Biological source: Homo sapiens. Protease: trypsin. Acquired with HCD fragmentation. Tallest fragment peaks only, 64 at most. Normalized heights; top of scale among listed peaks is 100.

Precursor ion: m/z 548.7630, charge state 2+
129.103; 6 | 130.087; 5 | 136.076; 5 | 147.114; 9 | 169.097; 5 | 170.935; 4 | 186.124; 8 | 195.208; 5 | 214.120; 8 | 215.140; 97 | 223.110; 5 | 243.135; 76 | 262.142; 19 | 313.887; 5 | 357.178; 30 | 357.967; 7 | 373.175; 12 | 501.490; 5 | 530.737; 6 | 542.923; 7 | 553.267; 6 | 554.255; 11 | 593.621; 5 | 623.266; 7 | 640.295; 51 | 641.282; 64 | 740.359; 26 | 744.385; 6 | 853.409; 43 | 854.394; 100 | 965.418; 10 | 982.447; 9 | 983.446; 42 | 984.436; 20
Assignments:
147.114	y_1
262.142	y_2
554.255	y_4
641.282	y_5
740.359	y_6
854.394	y_7
983.446	y_8
243.135	b_2
357.178	b_3
129.103	y_1-H2O
130.087	y_1-NH3
373.175	y_3-H2O
623.266	y_5-H2O
965.418	y_8-H2O
215.140	a_2
186.124	int(NV-CO)
214.120	int(NV)
136.076	Y immonium
Peptide matches:
  IENVSYQ[Deamidated]DK: 99%
PTMs: deamidation on Q7
Chemical formula: C47H73N11O19
Precursor error: +2.8 ppm
Explained intensity: 74%
Observed mass: 1095.511 Da
Residues whose order the peaks leave open: Y6-Q7